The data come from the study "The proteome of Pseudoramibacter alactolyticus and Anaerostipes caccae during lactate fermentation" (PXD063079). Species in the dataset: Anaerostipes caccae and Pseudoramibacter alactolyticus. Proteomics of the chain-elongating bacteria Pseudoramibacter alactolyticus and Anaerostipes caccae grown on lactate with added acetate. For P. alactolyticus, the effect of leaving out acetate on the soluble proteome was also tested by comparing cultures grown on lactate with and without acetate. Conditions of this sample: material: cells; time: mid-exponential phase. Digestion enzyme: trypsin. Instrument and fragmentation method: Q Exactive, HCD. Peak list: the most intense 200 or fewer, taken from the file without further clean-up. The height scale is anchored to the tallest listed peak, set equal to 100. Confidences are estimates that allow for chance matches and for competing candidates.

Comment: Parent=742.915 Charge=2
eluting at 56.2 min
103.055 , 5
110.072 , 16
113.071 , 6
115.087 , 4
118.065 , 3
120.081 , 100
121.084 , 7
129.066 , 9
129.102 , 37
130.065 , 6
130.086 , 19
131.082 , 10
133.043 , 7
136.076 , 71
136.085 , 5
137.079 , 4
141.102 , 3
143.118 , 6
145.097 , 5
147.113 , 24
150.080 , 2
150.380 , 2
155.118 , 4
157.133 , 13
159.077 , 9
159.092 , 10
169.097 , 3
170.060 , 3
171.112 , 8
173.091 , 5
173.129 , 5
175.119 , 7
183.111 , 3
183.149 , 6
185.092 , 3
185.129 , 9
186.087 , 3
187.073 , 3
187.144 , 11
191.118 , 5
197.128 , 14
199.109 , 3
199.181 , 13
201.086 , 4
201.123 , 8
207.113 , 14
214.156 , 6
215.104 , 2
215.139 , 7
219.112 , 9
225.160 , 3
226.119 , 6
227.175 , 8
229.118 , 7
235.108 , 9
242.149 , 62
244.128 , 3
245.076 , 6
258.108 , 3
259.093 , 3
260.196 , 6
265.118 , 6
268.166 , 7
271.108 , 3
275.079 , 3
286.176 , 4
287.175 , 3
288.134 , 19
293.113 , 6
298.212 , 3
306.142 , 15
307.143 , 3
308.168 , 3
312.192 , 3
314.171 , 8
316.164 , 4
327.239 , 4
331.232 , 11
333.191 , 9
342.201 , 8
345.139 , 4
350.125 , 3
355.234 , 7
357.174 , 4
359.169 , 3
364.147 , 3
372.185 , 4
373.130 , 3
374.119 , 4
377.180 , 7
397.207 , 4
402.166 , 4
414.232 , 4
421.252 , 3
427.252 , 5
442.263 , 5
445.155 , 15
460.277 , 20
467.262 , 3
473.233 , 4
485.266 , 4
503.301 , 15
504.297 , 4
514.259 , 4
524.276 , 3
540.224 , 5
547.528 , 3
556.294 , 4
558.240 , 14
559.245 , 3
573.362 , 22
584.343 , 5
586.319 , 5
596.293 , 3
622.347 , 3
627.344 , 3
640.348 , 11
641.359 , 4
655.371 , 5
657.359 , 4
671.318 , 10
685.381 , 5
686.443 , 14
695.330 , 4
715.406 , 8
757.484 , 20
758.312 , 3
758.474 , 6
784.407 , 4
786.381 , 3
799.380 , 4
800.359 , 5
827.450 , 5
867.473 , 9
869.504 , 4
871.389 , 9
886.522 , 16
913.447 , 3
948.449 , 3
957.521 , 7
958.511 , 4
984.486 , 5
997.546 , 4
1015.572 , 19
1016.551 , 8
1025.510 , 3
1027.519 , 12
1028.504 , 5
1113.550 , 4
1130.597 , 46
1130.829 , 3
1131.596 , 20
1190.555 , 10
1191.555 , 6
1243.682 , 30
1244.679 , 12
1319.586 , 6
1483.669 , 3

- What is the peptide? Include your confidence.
  GAILDEEAIIEALK (99%)

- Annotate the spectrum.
  129.066 b2, 129.102 y1-H2O, 130.086 y1-NH3, 147.113 y1, 214.156 a3, 242.149 b3, 260.196 y2, 298.212 int. AIL, 314.171 int. EAI, 327.239 a4, 331.232 y3, 342.201 int. ILD, 355.234 b4, 374.119 int. DEE, 427.252 int. EAII, 442.263 y4-H2O, 445.155 int. DEEA, 460.277 y4, 573.362 y5, 622.347 y11 2+, 686.443 y6, 757.484 y7, 799.380 b8, 869.504 y8-NH3, 886.522 y8, 997.546 y9-H2O, 1015.572 y9, 1113.550 y10-NH3, 1130.597 y10, 1131.596 y10 M+1, 1243.682 y11, 1244.679 y11 M+1

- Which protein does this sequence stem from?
  4-phosphoerythronate dehydrogenase (pdxB, E6MIG6, Pseudoramibacter alactolyticus), residues 263 to 276.